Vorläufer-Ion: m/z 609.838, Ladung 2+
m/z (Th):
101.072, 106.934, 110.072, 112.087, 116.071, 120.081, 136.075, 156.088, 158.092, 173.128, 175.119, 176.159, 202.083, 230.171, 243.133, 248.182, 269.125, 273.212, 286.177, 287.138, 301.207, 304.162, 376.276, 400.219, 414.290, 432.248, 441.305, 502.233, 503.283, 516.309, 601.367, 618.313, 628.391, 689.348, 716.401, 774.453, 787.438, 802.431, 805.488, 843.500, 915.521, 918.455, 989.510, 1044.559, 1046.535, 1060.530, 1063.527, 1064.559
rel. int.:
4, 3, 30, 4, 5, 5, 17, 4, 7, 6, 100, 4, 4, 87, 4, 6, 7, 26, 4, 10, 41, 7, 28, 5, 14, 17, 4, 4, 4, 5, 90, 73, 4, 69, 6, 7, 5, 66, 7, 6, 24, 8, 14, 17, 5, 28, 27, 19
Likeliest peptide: (tmt)-AMADALLER
Estimated probability: 0.99
Taxon: Homo sapiens; Order not shown by the fragments: none
Peak assignments: y1 175.119 | y5 601.367 | intact tag 230.171 | b4 618.313 | b5 689.348 | b6 802.431 | b1 301.207 | a1 273.212 | b7 915.521 | b2 432.248 | b8 1044.559 | y2-NH3 287.138 | y1-NH3 158.092 | y2 304.162 | y6 716.401 | y3-NH3 400.219 | y7 787.438 | b3 503.283 | int. LE 243.133 | imm. R-NH3 112.087

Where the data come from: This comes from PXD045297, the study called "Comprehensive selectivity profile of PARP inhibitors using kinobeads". The sample under study is from Homo sapiens. The sample: material: lysate mix of HEK293, K-562, HepG2 cells and placenta; method: kinobeads pull-down, TMT labelled. Protein digestion was performed with trypsin.